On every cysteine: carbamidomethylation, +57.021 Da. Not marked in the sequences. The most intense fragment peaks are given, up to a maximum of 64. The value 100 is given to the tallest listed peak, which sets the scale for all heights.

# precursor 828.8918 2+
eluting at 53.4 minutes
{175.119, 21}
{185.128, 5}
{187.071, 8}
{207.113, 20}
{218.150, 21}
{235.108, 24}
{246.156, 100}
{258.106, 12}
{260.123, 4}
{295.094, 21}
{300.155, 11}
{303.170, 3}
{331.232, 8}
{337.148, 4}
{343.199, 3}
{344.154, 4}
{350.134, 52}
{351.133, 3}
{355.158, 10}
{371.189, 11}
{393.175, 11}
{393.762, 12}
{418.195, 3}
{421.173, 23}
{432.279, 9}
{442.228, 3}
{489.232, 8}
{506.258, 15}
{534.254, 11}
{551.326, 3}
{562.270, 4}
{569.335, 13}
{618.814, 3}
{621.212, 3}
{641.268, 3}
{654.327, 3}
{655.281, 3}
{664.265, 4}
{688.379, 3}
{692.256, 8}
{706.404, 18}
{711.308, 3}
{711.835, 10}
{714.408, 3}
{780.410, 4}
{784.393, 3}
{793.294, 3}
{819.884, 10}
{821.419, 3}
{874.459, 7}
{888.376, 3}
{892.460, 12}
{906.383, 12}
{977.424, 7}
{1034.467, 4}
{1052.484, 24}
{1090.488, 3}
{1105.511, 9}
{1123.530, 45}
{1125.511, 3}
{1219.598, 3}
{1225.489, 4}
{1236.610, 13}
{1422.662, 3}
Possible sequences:
  YADALACADHHTIAK (99%)
PTMs: only the fixed ones
Theoretical neutral mass: 1655.7726 Da
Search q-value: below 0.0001
Protein: Gamma-glutamylisopropylamide synthetase, putative (SPO2607, Q5LQ88)
Position in protein: 215-229
Fragment assignments:
185.128	internal AL
187.071	internal AD
207.113	a2
218.150	y2
235.108	b2
258.106	internal ADA
300.155	internal DAL
331.232	y3
350.134	b3
371.189	internal ADAL
393.175	a4
421.173	b4
432.279	y4
506.258	a5
534.254	b5
551.326	y5-H2O
562.270	y10++
569.335	y5
618.814	y11++
654.327	y12++
688.379	y6-H2O
706.404	y6
711.308	b13-H2O++
711.835	y13++
819.884	precursor-H2O++
821.419	y7
874.459	y8-H2O
892.460	y8
1034.467	y9-H2O
1052.484	y9
1105.511	y10-H2O
1123.530	y10
1219.598	y11-NH3
1225.489	b11
1236.610	y11
1422.662	y13

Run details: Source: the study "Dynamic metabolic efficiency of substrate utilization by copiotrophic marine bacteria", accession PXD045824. Organisms in this study: Alteromonas macleodii and Ruegeria pomeroyi DSS-3. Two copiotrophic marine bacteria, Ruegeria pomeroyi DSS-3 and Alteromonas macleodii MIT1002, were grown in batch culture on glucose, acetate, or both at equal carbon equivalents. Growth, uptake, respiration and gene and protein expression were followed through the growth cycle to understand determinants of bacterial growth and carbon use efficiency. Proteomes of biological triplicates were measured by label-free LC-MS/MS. Digest: trypsin. The peptides were measured on Orbitrap Fusion.